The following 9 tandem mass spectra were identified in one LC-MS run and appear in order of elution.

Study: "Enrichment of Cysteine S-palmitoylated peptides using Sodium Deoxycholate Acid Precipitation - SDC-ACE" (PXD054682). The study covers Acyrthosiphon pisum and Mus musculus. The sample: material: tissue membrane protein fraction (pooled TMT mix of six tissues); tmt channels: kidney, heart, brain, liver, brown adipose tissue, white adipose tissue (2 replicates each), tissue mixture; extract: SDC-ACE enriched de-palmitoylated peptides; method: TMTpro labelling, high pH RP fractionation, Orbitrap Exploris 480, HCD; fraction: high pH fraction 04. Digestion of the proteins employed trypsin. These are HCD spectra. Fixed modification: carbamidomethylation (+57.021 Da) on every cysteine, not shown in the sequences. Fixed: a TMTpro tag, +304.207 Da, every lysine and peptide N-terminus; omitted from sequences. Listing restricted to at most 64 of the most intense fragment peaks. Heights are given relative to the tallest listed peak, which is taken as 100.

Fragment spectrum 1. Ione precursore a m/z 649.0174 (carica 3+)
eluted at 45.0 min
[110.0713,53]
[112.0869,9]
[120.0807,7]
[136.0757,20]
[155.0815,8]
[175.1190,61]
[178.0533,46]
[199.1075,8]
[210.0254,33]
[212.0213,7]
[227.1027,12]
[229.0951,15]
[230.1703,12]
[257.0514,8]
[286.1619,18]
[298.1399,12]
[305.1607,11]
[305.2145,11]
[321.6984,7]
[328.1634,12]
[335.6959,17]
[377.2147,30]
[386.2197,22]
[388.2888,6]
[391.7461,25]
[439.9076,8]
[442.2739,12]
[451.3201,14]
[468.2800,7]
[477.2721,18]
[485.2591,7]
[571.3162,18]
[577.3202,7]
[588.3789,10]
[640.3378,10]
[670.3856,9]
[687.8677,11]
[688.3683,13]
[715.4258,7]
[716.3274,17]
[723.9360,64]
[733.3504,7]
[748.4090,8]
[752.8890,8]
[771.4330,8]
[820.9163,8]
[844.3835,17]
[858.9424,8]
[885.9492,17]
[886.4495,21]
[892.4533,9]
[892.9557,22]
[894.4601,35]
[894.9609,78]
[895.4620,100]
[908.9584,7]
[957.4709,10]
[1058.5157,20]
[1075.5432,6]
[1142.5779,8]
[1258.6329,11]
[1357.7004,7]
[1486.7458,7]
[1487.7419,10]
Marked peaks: 110.0713 = Imm-H, 112.0869 = Imm-R-NH3, 175.1190 = y1, 286.1619 = b2²⁺, 305.2145 = tag ion, 335.6959 = b3²⁺, 377.2147 = b4-H2O²⁺, 386.2197 = b4²⁺, 442.2739 = b1, 477.2721 = b6-H2O²⁺, 485.2591 = y4-NH3, 571.3162 = b2, 670.3856 = b3, 687.8677 = y12²⁺, 688.3683 = y12²⁺ M+1, 716.3274 = y6-NH3, 733.3504 = y6, 771.4330 = b4, 844.3835 = y7-NH3, 957.4709 = y8-NH3, 1058.5157 = y9-NH3, 1075.5432 = y9, 1258.6329 = y11-NH3, 1357.7004 = y12-NH3, 1486.7458 = y13-NH3, 1487.7419 = y13-NH3 M+1
Peptide: HEVTVTLQCAGNRR
Conf.: confident
Cleavages seen: 7 of 13
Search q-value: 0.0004
Residues the ladder does not order: T6-Q8, C9-R13

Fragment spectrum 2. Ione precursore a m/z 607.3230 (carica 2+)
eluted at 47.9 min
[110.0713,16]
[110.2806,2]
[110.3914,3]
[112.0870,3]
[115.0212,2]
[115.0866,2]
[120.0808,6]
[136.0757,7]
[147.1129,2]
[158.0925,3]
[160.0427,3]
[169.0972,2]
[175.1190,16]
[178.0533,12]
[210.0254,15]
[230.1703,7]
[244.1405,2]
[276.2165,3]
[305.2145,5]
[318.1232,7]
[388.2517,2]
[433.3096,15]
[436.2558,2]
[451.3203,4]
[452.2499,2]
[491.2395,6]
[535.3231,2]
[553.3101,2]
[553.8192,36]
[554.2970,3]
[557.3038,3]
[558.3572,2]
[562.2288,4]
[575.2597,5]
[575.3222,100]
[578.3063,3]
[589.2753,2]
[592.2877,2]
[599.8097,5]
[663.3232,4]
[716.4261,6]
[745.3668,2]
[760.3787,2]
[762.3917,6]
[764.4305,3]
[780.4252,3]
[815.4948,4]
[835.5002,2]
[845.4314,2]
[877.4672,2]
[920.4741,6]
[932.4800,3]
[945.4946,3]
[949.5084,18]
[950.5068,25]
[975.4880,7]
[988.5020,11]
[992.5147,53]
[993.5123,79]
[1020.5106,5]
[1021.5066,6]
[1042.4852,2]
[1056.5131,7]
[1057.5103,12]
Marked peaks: 112.0870 = Imm-R-NH3, 158.0925 = y1-NH3, 175.1190 = y1, 305.2145 = tag ion, 318.1232 = y2-NH3, 452.2499 = b1, 491.2395 = y4, 558.3572 = b3-CH4SO, 575.2597 = y5-NH3, 575.3222 = prec-CH4SO²⁺, 592.2877 = y5, 663.3232 = y6, 716.4261 = b5-CH4SO, 745.3668 = y7-NH3, 762.3917 = y7, 780.4252 = b5, 815.4948 = b6-CH4SO, 1021.5066 = b7-H2O
Peptide: M(ox)VATGVCR
Conf.: fairly confident
Cleavages seen: 6 of 7
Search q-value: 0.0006
Residues the ladder does not order: V6-C7

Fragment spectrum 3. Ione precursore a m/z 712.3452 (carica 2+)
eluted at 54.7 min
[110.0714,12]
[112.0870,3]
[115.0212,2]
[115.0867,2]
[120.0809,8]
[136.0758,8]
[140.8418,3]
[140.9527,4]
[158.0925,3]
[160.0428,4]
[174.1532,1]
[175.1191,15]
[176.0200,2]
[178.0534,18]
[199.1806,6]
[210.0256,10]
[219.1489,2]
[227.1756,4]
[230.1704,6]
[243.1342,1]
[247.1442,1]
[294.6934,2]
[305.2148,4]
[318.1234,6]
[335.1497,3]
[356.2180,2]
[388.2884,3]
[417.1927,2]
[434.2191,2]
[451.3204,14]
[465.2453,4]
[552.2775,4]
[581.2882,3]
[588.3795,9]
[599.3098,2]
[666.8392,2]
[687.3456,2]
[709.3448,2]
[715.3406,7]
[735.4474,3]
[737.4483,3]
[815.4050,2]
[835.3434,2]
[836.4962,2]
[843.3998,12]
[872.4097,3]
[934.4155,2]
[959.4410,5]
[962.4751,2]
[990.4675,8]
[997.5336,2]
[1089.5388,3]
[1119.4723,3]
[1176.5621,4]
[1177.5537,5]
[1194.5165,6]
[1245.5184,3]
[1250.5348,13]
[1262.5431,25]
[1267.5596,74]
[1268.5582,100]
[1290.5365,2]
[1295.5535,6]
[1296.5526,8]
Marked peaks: 112.0870 = Imm-R-NH3, 120.0809 = Imm-F, 136.0758 = Imm-Y, 158.0925 = y1-NH3, 175.1191 = y1, 305.2148 = tag ion, 318.1234 = y2-NH3, 335.1497 = y2, 417.1927 = y3-NH3, 434.2191 = y3, 465.2453 = b1, 552.2775 = b2, 581.2882 = y4, 687.3456 = a3, 709.3448 = y5, 715.3406 = b3, 815.4050 = a4, 843.3998 = b4, 872.4097 = y6, 959.4410 = y7, 962.4751 = a5, 990.4675 = b5, 1089.5388 = b6
Peptide: CSYQFVCR
Conf.: confident
Cleavages seen: 7 of 7
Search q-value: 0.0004
Residues the ladder does not order: none

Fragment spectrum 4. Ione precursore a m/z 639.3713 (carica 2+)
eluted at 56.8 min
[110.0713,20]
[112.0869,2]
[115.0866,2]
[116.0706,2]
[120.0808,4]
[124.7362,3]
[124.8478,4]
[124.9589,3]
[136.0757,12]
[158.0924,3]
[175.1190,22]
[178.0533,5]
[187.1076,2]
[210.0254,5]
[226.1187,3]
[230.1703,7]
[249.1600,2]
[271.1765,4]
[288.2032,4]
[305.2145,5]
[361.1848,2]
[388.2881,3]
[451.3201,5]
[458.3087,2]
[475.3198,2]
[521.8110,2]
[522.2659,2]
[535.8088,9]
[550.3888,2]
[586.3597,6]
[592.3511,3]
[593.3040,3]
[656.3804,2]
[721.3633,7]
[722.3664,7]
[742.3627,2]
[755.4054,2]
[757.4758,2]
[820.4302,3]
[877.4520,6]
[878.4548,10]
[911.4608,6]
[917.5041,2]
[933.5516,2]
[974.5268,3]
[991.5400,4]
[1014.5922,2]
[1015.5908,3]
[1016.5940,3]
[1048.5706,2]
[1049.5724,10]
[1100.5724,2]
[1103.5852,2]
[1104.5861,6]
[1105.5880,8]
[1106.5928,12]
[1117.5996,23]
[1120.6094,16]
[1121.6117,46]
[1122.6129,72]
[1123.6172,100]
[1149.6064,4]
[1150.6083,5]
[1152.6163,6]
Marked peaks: 112.0869 = Imm-R-NH3, 158.0924 = y1-NH3, 175.1190 = y1, 271.1765 = y2-NH3, 288.2032 = y2, 305.2145 = tag ion, 458.3087 = y4, 522.2659 = b2, 593.3040 = b3, 721.3633 = b4, 820.4302 = b5, 877.4520 = b6
Peptide: GCAQVGILR
Conf.: fairly confident
Cleavages seen: 7 of 8
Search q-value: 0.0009
Residues the ladder does not order: G1-C2

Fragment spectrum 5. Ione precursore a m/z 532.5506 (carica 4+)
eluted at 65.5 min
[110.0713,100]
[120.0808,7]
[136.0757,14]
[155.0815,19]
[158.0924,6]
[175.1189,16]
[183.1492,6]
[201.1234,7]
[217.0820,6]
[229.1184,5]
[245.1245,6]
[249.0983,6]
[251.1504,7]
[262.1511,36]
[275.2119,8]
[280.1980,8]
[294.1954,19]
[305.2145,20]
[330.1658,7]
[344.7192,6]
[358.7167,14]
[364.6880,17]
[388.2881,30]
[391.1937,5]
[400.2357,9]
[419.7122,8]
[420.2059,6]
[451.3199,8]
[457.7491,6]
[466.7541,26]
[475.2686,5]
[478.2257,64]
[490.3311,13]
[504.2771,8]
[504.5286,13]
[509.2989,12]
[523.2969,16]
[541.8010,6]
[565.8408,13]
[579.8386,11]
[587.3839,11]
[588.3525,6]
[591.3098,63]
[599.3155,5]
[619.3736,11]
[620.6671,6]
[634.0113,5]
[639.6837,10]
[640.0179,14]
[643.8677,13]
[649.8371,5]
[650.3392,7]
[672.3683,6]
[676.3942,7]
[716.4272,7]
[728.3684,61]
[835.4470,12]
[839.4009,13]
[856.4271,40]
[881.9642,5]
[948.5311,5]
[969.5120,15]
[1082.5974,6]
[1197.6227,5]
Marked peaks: 110.0713 = Imm-H, 120.0808 = Imm-F, 305.2145 = tag ion, 451.3199 = y1, 475.2686 = y9³⁺, 490.3311 = a2, 541.8010 = y6²⁺, 619.3736 = a3, 969.5120 = y5, 1082.5974 = y6
Peptide: NVEGLDLLFM(ox)SHK
Conf.: fairly confident
Cleavages seen: 4 of 12
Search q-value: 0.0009
Residues the ladder does not order: N1-G4, L5-L7, F9-H12

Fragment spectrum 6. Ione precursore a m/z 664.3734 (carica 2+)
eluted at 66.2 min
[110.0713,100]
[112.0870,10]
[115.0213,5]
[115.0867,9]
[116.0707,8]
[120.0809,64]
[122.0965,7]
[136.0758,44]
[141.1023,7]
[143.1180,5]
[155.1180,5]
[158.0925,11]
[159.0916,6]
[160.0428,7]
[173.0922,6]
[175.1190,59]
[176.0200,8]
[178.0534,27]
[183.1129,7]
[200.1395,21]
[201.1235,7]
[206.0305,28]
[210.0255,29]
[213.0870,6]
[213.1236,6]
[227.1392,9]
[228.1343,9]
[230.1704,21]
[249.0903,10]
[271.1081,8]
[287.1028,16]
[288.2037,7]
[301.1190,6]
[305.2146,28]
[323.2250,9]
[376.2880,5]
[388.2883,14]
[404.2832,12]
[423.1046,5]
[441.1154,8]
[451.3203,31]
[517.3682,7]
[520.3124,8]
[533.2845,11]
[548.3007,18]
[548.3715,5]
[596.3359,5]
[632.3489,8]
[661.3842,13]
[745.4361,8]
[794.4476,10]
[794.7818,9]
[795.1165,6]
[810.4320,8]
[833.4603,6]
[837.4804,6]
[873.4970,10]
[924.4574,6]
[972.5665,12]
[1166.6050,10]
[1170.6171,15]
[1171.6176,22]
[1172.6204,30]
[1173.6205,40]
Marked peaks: 112.0870 = Imm-R-NH3, 136.0758 = Imm-Y, 158.0925 = y1-NH3, 175.1190 = y1, 288.2037 = y2, 305.2146 = tag ion, 376.2880 = a1, 404.2832 = b1, 517.3682 = b2, 924.4574 = y7
Peptide: VIYAECLR
Conf.: fairly confident
Cleavages seen: 4 of 7
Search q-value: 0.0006
Residues the ladder does not order: Y3-C6

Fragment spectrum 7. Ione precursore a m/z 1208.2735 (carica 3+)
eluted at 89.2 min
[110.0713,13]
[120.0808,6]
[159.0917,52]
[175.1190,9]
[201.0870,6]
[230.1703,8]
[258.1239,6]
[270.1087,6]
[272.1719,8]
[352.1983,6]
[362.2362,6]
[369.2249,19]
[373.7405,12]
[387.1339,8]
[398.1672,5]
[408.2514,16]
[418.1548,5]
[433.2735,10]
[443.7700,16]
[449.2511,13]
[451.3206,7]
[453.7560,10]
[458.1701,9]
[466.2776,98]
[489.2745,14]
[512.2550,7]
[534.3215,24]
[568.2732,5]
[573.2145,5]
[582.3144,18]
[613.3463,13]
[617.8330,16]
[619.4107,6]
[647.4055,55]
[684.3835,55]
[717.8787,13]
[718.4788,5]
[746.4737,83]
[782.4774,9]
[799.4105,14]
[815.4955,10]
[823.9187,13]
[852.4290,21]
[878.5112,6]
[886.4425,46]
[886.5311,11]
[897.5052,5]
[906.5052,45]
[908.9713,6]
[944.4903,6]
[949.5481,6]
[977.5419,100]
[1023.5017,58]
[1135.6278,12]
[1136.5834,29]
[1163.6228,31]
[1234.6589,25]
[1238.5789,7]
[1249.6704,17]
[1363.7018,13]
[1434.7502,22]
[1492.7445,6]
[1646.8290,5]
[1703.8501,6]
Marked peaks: 110.0713 = Imm-H, 120.0808 = Imm-F, 159.0917 = Imm-W, 175.1190 = y1, 201.0870 = int AE, 258.1239 = int AW, 270.1087 = int GPD, 272.1719 = y2, 352.1983 = y3-NH3, 362.2362 = b1, 369.2249 = y3, 398.1672 = int PDGQ, 418.1548 = int CAW, 433.2735 = b2, 449.2511 = y4-NH3, 466.2776 = y4, 512.2550 = y9²⁺, 534.3215 = b3, 613.3463 = y5, 619.4107 = a4, 647.4055 = b4, 684.3835 = y6, 717.8787 = y13²⁺, 718.4788 = a5, 746.4737 = b5, 799.4105 = y7, 823.9187 = y15²⁺, 852.4290 = y16²⁺, 878.5112 = a6, 886.4425 = y8, 906.5052 = b6, 908.9713 = y17²⁺, 944.4903 = y18²⁺, 949.5481 = a7, 977.5419 = b7, 1023.5017 = y9, 1135.6278 = a8, 1136.5834 = y10, 1163.6228 = b8, 1234.6589 = b9, 1249.6704 = y11, 1363.7018 = b10, 1434.7502 = y13, 1492.7445 = b11, 1646.8290 = y15, 1703.8501 = y16
Peptide: GATLVCAWAEEGADALGPDGQLLHSDAFPPPR
Conf.: confident
Cleavages seen: 27 of 31
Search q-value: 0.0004
Residues the ladder does not order: G12-D14, P18-D19, G20-Q21

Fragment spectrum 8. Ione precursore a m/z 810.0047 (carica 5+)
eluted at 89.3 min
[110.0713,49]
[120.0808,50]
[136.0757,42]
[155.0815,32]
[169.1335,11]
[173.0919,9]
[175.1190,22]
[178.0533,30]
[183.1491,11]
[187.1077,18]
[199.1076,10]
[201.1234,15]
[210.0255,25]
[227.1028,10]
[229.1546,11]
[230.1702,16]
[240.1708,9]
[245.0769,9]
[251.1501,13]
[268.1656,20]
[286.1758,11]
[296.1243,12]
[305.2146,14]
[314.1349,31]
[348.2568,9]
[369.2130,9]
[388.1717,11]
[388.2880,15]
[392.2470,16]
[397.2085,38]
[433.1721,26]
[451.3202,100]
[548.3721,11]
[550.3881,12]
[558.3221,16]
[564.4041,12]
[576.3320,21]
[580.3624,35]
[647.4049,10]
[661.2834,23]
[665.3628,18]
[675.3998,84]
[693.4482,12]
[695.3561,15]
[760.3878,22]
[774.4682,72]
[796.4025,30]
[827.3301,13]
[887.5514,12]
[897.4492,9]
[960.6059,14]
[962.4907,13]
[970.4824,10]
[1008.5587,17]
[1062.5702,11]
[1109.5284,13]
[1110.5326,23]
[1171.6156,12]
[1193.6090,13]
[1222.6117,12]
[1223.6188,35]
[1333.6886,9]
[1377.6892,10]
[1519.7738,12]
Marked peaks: 110.0713 = Imm-H, 120.0808 = Imm-F, 136.0757 = Imm-Y, 155.0815 = int PG, 187.1077 = int SV, 199.1076 = int EP-CO, 201.1234 = int IS, 227.1028 = int EP, 245.0769 = int DE, 268.1656 = int SVV-H2O, 286.1758 = int SVV, 305.2146 = tag ion, 392.2470 = b1, 433.1721 = int PGYD, 451.3202 = y1, 558.3221 = b3-H2O, 576.3320 = b3, 580.3624 = y2, 647.4049 = a4, 661.2834 = int PGYDLD, 675.3998 = b4, 693.4482 = y3, 760.3878 = y10²⁺, 774.4682 = b5, 887.5514 = b6, 970.4824 = y13²⁺, 1008.5587 = y6, 1171.6156 = y7, 1333.6886 = b10, 1519.7738 = y10
Peptide: SPSVVISDDEPGYDLDLFCIPNHYAEDLEK
Conf.: fairly confident
Cleavages seen: 13 of 29
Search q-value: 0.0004
Residues the ladder does not order: P2-S3, S7-E10, P11-L17, F18-I20, P21-H23, A25-D27

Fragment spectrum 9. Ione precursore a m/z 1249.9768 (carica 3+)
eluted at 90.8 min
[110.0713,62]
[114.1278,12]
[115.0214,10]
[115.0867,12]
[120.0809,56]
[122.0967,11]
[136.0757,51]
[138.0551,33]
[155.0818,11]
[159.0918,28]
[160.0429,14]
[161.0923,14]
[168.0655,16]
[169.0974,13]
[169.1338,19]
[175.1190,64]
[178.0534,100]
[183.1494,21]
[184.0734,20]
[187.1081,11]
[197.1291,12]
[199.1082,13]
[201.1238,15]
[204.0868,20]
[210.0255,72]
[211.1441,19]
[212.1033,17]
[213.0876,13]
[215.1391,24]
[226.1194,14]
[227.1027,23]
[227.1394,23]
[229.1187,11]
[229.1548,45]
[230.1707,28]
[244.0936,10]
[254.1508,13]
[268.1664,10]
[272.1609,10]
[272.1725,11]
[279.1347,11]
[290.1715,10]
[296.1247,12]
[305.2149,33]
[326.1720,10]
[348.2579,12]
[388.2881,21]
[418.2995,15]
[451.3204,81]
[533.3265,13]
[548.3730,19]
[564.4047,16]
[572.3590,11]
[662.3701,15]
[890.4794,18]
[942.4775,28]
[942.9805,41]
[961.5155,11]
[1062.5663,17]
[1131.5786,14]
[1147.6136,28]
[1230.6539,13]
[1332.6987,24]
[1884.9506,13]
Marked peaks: 136.0757 = Imm-Y, 159.0918 = Imm-W, 175.1190 = y1, 226.1194 = int GAP, 305.2149 = tag ion, 418.2995 = b1, 533.3265 = b2, 662.3701 = b3, 890.4794 = b5, 942.4775 = y18²⁺, 942.9805 = y18²⁺ M+1, 961.5155 = b6, 1062.5663 = b7, 1131.5786 = b8-H2O, 1147.6136 = y10, 1230.6539 = b9-H2O, 1332.6987 = y13
Peptide: IDEIDATSVTISWEPPELDGGAPLSGYVVEQR
Conf.: fairly confident
Cleavages seen: 10 of 31
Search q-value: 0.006
Residues the ladder does not order: I4-D5, S8-E14, P15-D19, G20-A22, P23-Q31